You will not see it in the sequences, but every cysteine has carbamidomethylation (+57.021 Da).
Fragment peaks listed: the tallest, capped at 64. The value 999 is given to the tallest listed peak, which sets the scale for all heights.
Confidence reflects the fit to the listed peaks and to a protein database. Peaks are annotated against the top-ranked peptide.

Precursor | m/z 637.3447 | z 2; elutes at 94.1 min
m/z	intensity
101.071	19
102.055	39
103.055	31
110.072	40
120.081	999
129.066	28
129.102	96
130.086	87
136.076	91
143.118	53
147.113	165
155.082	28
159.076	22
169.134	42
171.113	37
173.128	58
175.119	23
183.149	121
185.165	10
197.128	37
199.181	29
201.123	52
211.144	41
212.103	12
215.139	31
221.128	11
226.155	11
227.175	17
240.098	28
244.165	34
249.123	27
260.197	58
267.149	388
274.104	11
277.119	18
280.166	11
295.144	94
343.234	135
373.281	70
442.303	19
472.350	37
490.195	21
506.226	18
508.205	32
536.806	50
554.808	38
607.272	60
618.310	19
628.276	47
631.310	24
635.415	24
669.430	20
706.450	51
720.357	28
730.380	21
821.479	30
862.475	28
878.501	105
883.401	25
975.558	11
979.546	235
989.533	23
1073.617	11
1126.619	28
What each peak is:
ion	m/z
immonium F	120.081
y1-H2O	129.102
y1-NH3	130.086
immonium Y	136.076
y1	147.113
int(TG)	159.076
int(IL-CO)	199.181
int(FT-CO)	221.128
int(IL)	227.175
int(FT)	249.123
y2	260.197
a2	267.149
int(TGD)	274.104
b2	295.144
y3	373.281
y4	472.350
y10-H2O²⁺	554.808
y5	635.415
y6	706.450
y7	821.479
y8	878.501
b8-H2O	883.401
y9	979.546
y10	1126.619
Ranked matches:
1) FFTGDAYVILK (confidence 99%)
PTMs: none
Share of listed intensity explained: 67%
Protein: Gelsolin (GSN, P06396)
Measured neutral mass: 1272.675 Da

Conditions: The analysed material came from Homo sapiens. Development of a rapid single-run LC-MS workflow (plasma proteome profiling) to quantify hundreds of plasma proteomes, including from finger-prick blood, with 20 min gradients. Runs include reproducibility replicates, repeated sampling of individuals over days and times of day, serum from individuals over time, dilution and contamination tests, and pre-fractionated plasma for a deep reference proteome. Sample conditions: extract: depleted plasma, basic reversed-phase peptide fraction; fraction: 8. The fragmentation method was HCD.